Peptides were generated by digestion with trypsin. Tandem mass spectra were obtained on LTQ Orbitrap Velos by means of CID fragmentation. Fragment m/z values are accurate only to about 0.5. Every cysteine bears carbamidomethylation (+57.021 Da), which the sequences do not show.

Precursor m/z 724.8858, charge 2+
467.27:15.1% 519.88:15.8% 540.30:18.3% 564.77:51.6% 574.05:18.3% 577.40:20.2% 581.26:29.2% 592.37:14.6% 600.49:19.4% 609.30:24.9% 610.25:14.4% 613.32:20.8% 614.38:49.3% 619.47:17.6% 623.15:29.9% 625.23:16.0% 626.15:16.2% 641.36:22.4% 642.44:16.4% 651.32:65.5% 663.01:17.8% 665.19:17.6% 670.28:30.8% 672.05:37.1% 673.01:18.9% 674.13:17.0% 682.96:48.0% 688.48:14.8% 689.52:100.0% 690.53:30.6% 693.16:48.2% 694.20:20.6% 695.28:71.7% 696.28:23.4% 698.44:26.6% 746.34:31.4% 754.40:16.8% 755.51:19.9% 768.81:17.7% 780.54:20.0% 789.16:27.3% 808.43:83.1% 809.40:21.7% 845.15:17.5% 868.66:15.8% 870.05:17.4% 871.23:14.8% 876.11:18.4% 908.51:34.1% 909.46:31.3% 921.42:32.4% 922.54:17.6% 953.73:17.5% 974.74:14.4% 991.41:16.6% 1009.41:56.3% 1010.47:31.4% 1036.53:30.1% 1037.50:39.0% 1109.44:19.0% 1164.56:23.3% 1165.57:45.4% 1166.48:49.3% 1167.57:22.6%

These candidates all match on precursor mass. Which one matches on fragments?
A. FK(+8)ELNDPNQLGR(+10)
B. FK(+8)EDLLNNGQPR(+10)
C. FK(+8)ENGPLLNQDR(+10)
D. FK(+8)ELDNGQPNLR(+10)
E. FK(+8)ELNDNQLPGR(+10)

B, i.e. FK(+8)EDLLNNGQPR(+10). Matched b and y ions: 6 for A, 13 for B, 5 for C, 8 for D and 6 for E.

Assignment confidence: 0.99
Marked peaks: 467.27 is y4, 581.26 is y5, 613.32 is a5, 641.36 is b5, 651.32 is y11^2+, 695.28 is y6, 696.28 is y6 isotope, 754.40 is b6, 808.43 is y7, 809.40 is y7 isotope, 921.42 is y8, 922.54 is y8 isotope, 1036.53 is y9, 1165.57 is y10